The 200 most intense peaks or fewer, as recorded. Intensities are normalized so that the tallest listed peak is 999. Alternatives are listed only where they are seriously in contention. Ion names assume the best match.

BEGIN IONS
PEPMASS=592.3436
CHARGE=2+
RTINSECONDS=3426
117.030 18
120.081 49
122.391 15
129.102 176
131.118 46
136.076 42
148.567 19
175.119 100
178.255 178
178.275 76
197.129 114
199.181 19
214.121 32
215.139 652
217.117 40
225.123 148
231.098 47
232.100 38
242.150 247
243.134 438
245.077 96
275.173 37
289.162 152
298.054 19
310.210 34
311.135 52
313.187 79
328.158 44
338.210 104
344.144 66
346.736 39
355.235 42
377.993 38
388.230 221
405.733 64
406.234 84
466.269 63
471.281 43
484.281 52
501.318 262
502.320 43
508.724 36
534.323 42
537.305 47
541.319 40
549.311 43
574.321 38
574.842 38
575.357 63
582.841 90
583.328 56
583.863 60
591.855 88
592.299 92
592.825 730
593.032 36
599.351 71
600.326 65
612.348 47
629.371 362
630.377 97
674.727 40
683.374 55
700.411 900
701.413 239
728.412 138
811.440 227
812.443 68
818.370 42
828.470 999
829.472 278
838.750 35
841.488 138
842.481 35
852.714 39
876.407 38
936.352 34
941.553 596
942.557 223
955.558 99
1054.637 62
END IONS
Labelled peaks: {"175.119": "y_1", "214.121": "internal VN", "215.139": "a_2", "225.123": "b_2-H2O", "242.150": "internal IQ", "243.134": "b_2", "289.162": "y_2", "313.187": "internal IQA", "338.210": "b_3-H2O", "355.235": "internal IIQ", "388.230": "y_3", "466.269": "b_4-H2O", "471.281": "y_8^2+", "484.281": "b_4", "501.318": "y_4", "502.320": "y_4 iso1", "537.305": "b_5-H2O", "612.348": "y_5-NH3", "629.371": "y_5", "630.377": "y_5 iso1", "683.374": "b_6", "700.411": "y_6", "701.413": "y_6 iso1", "811.440": "y_7-NH3", "812.443": "y_7-NH3 iso1", "828.470": "y_7", "829.472": "y_7 iso1", "941.553": "y_8", "942.557": "y_8 iso1", "1054.637": "y_9"}
Peptide: EIIQAQLVNR
Est. probability: 0.99
Modified residues: none
Calculated mass: 1182.6721 Da
Bonds covered: 9 of 9
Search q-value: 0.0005
Source protein: Centrosomal protein of 63 kDa (CEP63, Q96MT8)
Observed mass: 1182.673 Da

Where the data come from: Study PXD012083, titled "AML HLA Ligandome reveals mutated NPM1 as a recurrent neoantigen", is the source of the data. The sample analysed here came from Homo sapiens. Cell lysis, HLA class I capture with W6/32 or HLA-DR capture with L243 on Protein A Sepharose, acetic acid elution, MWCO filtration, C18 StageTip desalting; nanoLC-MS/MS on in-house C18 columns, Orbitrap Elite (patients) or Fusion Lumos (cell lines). Experimental condition: clinical group: acute myeloid leukemia; extract: HLA-bound peptides (immunoprecipitation). The samples were not digested with a protease. Dissociation method: HCD.